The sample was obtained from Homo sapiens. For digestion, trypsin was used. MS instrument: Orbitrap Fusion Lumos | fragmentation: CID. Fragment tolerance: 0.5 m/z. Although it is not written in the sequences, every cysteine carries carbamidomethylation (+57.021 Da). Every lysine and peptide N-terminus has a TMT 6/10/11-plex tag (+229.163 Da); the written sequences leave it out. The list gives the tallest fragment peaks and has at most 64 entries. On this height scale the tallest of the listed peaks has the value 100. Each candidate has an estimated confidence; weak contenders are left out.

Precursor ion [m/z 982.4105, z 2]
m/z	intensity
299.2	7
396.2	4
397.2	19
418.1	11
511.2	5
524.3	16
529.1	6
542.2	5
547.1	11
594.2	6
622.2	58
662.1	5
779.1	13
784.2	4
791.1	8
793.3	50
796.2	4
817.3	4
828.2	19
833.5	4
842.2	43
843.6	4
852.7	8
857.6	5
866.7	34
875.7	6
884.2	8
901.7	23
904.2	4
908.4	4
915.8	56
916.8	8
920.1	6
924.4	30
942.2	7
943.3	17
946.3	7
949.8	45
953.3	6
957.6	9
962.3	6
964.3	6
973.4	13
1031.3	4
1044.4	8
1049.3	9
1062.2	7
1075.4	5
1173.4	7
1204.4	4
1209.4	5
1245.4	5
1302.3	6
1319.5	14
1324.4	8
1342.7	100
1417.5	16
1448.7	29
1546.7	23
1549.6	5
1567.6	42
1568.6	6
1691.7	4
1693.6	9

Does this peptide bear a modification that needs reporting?
Yes. What should be reported: phosphorylation on S1.

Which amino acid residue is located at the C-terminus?
Aspartate, written D.

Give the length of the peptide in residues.
The peptide is 14 residues long.

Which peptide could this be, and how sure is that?
  S(ph)PQPPVEEEDEHFD: very high

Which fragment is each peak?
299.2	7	?
396.2	4	b2-H3PO4
397.2	19	b1
418.1	11	y3
511.2	5	?
524.3	16	b3-H3PO4
529.1	6	y4-H2O
542.2	5	?
547.1	11	y4
594.2	6	a3
622.2	58	b3
662.1	5	y5
779.1	13	?
784.2	4	y13 2+
791.1	8	?
793.3	50	b12-H3PO4 2+
796.2	4	?
817.3	4	b6-H3PO4
828.2	19	?
833.5	4	?
842.2	43	b12 2+
843.6	4	?
852.7	8	?
857.6	5	?
866.7	34	b13-H3PO4 2+
875.7	6	?
884.2	8	?
901.7	23	?
904.2	4	?
908.4	4	?
915.8	56	b13 2+
916.8	8	?
920.1	6	?
924.4	30	?
942.2	7	?
943.3	17	?
946.3	7	b7-H3PO4
949.8	45	?
953.3	6	?
957.6	9	?
962.3	6	?
964.3	6	?
973.4	13	p-H2O 2+
1031.3	4	y8-H2O
1044.4	8	b7
1049.3	9	y8
1062.2	7	?
1075.4	5	b8-H3PO4
1173.4	7	b8
1204.4	4	b9-H3PO4
1209.4	5	?
1245.4	5	y10
1302.3	6	?
1319.5	14	b10-H3PO4
1324.4	8	y11-H2O
1342.7	100	y11
1417.5	16	b10
1448.7	29	b11-H3PO4
1546.7	23	b11
1549.6	5	y13-H2O
1567.6	42	y13
1568.6	6	y13 M+1
1691.7	4	?
1693.6	9	?